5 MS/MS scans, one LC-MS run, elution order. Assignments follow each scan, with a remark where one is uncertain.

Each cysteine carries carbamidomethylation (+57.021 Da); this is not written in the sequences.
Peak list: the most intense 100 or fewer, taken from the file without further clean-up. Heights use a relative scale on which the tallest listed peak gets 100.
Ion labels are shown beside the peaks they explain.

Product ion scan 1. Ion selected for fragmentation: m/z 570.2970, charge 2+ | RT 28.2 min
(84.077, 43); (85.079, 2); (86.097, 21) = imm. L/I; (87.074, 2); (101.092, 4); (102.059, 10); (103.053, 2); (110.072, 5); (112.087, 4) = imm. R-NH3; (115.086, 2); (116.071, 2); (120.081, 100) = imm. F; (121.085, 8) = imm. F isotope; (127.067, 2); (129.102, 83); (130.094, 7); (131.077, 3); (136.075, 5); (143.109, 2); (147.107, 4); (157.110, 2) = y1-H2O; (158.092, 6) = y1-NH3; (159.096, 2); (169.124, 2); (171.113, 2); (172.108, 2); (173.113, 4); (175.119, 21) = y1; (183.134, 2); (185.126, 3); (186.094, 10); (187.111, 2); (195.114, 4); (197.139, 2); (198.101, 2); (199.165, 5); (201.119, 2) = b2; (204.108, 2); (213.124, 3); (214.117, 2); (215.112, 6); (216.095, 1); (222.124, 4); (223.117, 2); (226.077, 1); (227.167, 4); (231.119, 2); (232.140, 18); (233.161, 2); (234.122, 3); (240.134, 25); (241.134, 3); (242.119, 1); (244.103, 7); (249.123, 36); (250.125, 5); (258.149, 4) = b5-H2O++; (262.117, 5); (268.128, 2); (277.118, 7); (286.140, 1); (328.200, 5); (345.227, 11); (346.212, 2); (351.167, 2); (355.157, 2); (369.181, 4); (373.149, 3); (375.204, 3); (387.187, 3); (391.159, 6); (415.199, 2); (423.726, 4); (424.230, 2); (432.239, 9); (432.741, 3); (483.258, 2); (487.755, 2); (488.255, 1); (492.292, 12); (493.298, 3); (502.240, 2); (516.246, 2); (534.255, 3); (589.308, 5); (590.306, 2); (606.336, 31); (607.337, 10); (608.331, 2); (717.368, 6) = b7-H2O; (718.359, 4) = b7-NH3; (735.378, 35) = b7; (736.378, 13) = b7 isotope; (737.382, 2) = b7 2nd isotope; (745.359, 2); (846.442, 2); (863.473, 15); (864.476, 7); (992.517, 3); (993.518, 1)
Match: LSFGKMAETR (0.30); alternatively LSGFKMAETR (0.15); alternatively anything else (0.55)
The peaks leave doubt about the order of one residue pair.
Neutral mass: 1138.579 Da

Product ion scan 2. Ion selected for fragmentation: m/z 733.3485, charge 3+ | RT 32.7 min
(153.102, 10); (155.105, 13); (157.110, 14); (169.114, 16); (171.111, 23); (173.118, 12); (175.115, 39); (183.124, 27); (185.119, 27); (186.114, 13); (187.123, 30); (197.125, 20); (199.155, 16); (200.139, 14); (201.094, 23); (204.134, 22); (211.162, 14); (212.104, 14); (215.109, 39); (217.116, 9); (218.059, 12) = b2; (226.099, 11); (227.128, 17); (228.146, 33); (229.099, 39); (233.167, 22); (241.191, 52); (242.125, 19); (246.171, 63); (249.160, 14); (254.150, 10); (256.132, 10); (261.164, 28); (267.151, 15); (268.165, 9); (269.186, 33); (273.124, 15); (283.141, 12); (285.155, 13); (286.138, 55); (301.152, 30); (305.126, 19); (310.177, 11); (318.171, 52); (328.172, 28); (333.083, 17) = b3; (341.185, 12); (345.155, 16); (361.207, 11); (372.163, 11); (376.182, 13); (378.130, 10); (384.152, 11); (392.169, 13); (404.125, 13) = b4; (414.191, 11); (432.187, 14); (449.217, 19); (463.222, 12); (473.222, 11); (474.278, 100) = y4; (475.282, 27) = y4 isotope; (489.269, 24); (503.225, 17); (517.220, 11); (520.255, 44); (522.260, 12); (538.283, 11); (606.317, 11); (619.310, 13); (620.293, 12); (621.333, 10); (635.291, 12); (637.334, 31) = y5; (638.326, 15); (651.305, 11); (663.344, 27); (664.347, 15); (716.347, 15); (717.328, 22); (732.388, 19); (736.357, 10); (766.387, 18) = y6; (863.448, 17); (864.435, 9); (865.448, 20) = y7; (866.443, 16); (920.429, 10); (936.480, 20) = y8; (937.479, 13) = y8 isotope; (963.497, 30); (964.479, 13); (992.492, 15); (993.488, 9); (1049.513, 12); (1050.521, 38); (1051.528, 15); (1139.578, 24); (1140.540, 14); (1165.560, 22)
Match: GCDALNSSLACLAVEYPMVK (0.90)
Precursor mass error: +0.9 ppm | Neutral mass: 2197.024 Da

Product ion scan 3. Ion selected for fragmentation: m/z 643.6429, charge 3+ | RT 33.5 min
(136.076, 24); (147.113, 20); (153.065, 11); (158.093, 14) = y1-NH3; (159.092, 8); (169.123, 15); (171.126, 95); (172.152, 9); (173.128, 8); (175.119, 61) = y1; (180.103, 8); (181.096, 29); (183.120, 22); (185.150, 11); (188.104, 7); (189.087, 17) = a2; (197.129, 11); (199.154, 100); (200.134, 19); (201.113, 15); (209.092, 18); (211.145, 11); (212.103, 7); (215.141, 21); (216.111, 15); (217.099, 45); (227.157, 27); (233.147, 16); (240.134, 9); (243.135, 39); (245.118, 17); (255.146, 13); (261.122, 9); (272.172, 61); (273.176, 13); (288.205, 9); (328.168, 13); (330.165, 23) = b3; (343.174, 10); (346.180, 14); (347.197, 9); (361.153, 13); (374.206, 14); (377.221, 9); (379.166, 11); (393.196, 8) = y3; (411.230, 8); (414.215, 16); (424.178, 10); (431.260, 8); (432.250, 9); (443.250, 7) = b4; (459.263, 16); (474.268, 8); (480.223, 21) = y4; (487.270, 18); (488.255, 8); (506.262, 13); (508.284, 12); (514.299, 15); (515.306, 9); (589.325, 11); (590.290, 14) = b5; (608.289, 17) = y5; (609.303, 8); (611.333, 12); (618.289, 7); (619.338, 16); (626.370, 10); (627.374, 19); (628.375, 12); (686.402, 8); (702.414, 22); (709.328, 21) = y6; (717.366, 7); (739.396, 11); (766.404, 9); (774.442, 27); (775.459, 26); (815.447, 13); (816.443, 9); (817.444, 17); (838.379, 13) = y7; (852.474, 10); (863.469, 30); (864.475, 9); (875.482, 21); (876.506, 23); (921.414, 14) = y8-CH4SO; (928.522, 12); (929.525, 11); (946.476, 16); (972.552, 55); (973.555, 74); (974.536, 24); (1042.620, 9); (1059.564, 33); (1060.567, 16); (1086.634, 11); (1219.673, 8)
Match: SELLM(ox)IIQM(ox)ETQSSMR (0.90)
Precursor mass error: +0.8 ppm | Neutral mass: 1927.907 Da

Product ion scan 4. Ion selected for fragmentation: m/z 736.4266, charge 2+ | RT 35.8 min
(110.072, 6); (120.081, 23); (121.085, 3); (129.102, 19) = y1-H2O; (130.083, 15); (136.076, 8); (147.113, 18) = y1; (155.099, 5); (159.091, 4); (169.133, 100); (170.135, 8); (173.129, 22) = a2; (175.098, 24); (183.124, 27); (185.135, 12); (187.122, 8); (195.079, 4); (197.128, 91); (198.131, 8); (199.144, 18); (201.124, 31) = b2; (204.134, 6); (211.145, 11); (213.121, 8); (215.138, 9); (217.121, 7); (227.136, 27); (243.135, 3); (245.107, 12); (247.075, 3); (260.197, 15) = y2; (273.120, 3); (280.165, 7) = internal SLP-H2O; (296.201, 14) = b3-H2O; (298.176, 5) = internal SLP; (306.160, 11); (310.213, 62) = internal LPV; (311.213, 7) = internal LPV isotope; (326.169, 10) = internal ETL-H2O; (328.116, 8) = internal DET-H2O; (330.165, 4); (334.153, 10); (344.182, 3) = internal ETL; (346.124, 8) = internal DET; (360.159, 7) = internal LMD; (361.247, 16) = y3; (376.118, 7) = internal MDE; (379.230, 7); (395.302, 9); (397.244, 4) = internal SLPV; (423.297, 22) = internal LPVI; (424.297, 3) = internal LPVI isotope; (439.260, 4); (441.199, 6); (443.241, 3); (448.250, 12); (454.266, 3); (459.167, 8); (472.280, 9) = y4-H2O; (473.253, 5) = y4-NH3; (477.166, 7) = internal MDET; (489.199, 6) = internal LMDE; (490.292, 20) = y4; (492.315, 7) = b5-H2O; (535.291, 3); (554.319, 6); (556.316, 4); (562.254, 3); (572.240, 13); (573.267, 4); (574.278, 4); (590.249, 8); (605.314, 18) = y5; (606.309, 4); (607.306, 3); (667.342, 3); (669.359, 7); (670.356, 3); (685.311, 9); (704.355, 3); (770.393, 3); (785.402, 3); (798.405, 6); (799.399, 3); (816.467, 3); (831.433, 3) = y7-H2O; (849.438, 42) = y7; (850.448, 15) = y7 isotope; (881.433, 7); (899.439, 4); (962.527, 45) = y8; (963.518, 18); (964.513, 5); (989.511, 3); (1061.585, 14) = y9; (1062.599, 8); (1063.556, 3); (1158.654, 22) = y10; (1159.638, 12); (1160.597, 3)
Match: ISLPVILMDETLK (0.99)
Precursor mass error: +1.3 ppm | Neutral mass: 1470.839 Da

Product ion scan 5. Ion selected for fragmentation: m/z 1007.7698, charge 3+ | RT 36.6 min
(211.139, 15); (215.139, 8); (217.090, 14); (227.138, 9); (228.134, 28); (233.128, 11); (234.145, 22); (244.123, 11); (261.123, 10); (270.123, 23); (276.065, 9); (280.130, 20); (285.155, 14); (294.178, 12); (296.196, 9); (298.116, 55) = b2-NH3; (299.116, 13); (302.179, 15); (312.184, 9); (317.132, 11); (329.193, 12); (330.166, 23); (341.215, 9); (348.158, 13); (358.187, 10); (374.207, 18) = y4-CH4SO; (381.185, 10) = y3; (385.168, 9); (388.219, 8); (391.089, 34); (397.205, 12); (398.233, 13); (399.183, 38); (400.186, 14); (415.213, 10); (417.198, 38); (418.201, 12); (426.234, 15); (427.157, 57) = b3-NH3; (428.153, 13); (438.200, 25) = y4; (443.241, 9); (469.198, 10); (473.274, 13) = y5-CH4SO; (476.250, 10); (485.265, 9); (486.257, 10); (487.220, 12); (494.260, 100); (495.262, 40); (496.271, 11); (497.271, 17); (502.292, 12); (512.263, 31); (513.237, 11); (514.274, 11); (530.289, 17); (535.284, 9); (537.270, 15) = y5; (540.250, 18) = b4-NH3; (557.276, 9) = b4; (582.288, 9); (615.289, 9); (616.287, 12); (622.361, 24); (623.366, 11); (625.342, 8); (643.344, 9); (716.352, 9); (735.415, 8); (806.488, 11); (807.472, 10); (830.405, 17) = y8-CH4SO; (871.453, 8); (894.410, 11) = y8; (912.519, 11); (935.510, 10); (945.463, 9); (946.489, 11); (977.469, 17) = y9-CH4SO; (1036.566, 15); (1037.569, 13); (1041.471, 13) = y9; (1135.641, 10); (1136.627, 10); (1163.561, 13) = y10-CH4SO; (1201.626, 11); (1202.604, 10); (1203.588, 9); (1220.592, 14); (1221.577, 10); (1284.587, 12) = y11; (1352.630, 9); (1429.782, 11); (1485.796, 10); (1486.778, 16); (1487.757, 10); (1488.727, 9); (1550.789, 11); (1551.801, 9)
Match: QWEICDDYPSLQAMGWFNNEVGSM(ox)K (0.90)
Precursor mass error: +3.2 ppm | Neutral mass: 3020.288 Da
Probably mixed in: SITDIINIGIGGSDLGPLM(ox)VTEALKPYSK [z=3] - y2 234.145, b4 417.198, b5 530.289, y5 622.361, y7 806.488, y10 1135.641

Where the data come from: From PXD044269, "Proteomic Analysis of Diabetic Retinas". Taxonomy: Mus musculus. Conditions of this sample: strain: C57BL/6J; material: retina; extract: global proteome (no glycan enrichment). The digestion used trypsin. The peptides were measured on LTQ Orbitrap Velos.